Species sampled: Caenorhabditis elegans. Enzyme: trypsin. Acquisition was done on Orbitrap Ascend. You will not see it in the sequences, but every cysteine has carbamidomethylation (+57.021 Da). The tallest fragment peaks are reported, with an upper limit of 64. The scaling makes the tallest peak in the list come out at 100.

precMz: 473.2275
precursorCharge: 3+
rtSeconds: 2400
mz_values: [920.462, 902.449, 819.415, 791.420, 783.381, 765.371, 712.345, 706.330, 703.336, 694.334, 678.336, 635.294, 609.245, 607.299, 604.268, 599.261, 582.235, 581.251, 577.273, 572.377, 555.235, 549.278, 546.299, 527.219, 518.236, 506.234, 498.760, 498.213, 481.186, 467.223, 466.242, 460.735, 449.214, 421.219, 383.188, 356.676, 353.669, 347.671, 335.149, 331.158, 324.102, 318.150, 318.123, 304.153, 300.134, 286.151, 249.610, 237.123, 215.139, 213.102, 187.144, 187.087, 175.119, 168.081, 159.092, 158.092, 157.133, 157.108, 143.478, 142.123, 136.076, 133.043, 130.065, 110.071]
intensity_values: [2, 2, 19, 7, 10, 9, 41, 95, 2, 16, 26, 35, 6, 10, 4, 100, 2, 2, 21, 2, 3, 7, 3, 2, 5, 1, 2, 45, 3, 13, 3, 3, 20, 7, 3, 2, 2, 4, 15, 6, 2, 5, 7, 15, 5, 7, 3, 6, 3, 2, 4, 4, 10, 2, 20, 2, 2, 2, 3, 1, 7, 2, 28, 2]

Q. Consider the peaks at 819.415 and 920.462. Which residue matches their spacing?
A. The residue mass of threonine (T) is 101.048, which matches the gap of 101.047.

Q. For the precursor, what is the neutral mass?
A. 1416.661 Da, from (m/z − 1.00728) × 3.

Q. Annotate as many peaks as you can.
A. {"175.119": "y1 +R", "335.149": "y2 +C", "168.081": "y2^2", "498.213": "y3 +Y", "249.610": "y3^2", "599.261": "y4 +T", "300.134": "y4^2", "712.345": "y5 +L", "356.676": "y5^2", "783.381": "y6 +A", "286.151": "b2 +RE", "449.214": "b3 +Y", "635.294": "b4 +W", "318.150": "b4^2", "706.330": "b5 +A", "353.669": "b5^2", "819.415": "b6 +L", "920.462": "b7 +T", "460.735": "b7^2", "157.108": "y1-H2O", "158.092": "y1-NH3", "318.123": "y2-NH3", "481.186": "y3-NH3", "581.251": "y4-H2O", "582.235": "y4-NH3", "694.334": "y5-H2O", "347.671": "y5-H2O^2", "765.371": "y6-H2O", "383.188": "y6-H2O^2", "902.449": "b7-H2O", "421.219": "a3", "607.299": "a4", "678.336": "a5", "791.420": "a6", "467.223": "precursor-H2O^3", "187.144": "LT-CO internal", "215.139": "LT internal", "324.102": "YC internal", "133.043": "immonium C(cam)", "136.076": "immonium Y", "159.092": "immonium W"}

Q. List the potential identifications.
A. REYWALTYCR (prob. 0.99)

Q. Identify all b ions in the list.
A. b2, b3, b4, b5, b6 and b7.

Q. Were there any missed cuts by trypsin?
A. The enzyme failed to cut after R1, giving a count of 1.

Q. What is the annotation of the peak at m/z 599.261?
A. The peak at m/z 599.261 is the ion y4, which here means the last 4 residues (TYCR), charge 1+.